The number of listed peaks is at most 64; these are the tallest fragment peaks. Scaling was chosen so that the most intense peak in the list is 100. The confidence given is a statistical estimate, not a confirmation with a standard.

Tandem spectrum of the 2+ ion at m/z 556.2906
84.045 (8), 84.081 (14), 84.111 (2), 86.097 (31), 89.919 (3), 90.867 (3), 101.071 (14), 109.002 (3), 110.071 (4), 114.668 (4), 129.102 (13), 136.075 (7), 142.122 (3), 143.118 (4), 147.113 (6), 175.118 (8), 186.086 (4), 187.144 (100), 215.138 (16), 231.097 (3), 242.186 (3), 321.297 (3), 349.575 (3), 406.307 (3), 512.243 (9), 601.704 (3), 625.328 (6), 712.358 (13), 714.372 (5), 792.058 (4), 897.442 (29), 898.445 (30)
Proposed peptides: {"TIGQSLSSYR": "confident"}
Chemical formula: C47H78N14O17
Monoisotopic mass: 1110.5669 Da
Error: -0.3 ppm
Explained intensity: 76%
Backbone bonds with an ion: 5 of 9
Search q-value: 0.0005
Measured neutral mass: 1110.567 Da
Order taken from the database: T1-I2, G3-Q4, S7-Y9
Peak assignments: 175.118: y1; 512.243: y4; 625.328: y5; 712.358: y6; 897.442: y8; 215.138: b2; 187.144: a2; 186.086: internal GQ; 84.045: Imm-Q-NH3; 86.097: Imm-L/I; 101.071: Imm-Q; 136.075: Imm-Y; 898.445: y8 M+1

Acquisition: The enzyme used for digestion was trypsin. Acquisition was done on Q Exactive.